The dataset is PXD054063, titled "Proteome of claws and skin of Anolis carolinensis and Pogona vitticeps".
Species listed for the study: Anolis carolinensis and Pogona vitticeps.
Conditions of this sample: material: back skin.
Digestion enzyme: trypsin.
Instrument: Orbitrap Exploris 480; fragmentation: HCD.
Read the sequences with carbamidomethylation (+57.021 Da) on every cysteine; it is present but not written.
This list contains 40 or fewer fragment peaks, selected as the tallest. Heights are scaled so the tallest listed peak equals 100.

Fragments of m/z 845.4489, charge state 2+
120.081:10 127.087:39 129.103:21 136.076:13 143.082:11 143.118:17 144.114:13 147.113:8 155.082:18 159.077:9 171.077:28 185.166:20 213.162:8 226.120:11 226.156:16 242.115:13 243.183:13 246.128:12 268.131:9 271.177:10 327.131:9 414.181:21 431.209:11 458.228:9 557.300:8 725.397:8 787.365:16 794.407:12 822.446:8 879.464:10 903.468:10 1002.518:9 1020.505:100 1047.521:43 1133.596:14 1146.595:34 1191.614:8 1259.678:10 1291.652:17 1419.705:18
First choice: K[Carbamyl]VCIVGSGNWGSAIAK
Estimated probability: 40%
Competing matches: other (60%)
Measured neutral mass: 1688.883 Da
Peak identities: y(1)-18 129.10 | a(1) 144.11 | y(1) 147.11 | a(2) 243.18 | b(2) 271.18 | b(3)-17 414.18 | b(3) 431.21 | y(9) 903.47 | y(11) 1047.52 | y(12) 1146.60 | y(13) 1259.68 | y(14) 1419.71